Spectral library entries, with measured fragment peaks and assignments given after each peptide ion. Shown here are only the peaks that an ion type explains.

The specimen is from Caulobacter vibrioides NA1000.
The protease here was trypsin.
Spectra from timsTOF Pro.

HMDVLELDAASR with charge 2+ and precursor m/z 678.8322
1. [245.123, 1] y2-NH3
2. [269.107, 4] b2
3. [366.125, 2] b3-H2O
4. [384.134, 4] b3
5. [404.223, 6] y4
6. [465.195, 1] b4-H2O
7. [483.202, 8] b4
8. [596.281, 6] b5
9. [632.339, 7] y6
10. [669.822, 3] p-H2O²⁺
11. [670.333, 3] p-NH3²⁺
12. [725.324, 2] b6
13. [761.378, 7] y7
14. [874.458, 12] y8
15. [973.530, 2] y9
16. [1088.560, 15] y10
17. [1219.608, 3] y11
18. [1356.659, 100] p
Conf.: 99%

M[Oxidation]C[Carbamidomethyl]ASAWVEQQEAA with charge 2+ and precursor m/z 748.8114
1. [308.070, 12] b2
2. [329.145, 16] QEA internal
3. [466.142, 12] b4
4. [485.234, 10] VEQQ internal
5. [537.184, 21] b5
6. [705.254, 11] b6-H2O
7. [723.248, 74] b6
8. [822.326, 100] b7
9. [951.379, 37] b8
10. [1207.479, 11] b10
11. [1336.522, 11] b11
12. [1389.545, 27] b12-H2O
Conf.: 99%

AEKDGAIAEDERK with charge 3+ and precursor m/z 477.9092
1. [244.128, 6] KD internal
2. [286.188, 5] y2-NH3
3. [303.214, 19] y2
4. [374.187, 7] y6²⁺
5. [414.247, 5] y3-H2O
6. [426.198, 3] b4-H2O
7. [432.255, 61] y3
8. [444.209, 6] b4
9. [483.220, 8] b5-H2O
10. [501.229, 12] b5
11. [530.223, 6] EDER internal
12. [530.258, 6] y4-NH3
13. [544.269, 16] a6
14. [547.283, 35] y4
15. [554.256, 8] b6-H2O
16. [572.266, 55] b6
17. [657.359, 16] a7
18. [658.320, 26] y5-H2O
19. [667.340, 4] b7-H2O
20. [676.327, 80] y5
21. [685.353, 17] b7
22. [729.356, 7] y6-H2O
23. [730.336, 6] y6-NH3
24. [747.363, 100] y6
25. [860.452, 12] y7
26. [988.504, 9] y9
27. [1103.532, 24] y10
28. [1231.627, 30] y11
29. [1360.670, 5] y12
30. [1431.707, 9] p
Conf.: 99%

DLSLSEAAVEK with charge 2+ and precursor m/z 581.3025
1. [229.115, 8] b2
2. [298.135, 32] b3-H2O
3. [316.148, 42] b3
4. [330.163, 5] LSE internal
5. [375.223, 23] y3
6. [411.226, 8] b4-H2O
7. [517.298, 22] y5
8. [628.323, 7] y6-H2O
9. [646.349, 46] y6
10. [733.375, 100] y7
11. [846.456, 42] y8
12. [933.494, 85] y9
13. [1029.559, 16] y10-NH3
Conf.: 99%

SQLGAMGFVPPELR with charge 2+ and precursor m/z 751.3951
1. [368.190, 3] b4-H2O
2. [429.243, 5] y7²⁺
3. [439.228, 3] b5-H2O
4. [440.210, 7] b5-NH3
5. [457.240, 10] b5
6. [514.292, 10] y4
7. [570.266, 4] b6-H2O
8. [611.352, 100] y5
9. [627.284, 6] b7-H2O
10. [645.301, 4] b7
11. [710.417, 22] y6
12. [742.381, 8] p-H2O²⁺
13. [792.365, 7] b8
14. [857.490, 12] y7
15. [863.446, 6] a9
16. [873.431, 9] b9-H2O
17. [874.409, 5] b9-NH3
18. [891.442, 16] b9
19. [914.510, 36] y8
20. [1045.551, 7] y9
21. [1116.575, 14] y10
22. [1173.620, 5] y11
Conf.: 99%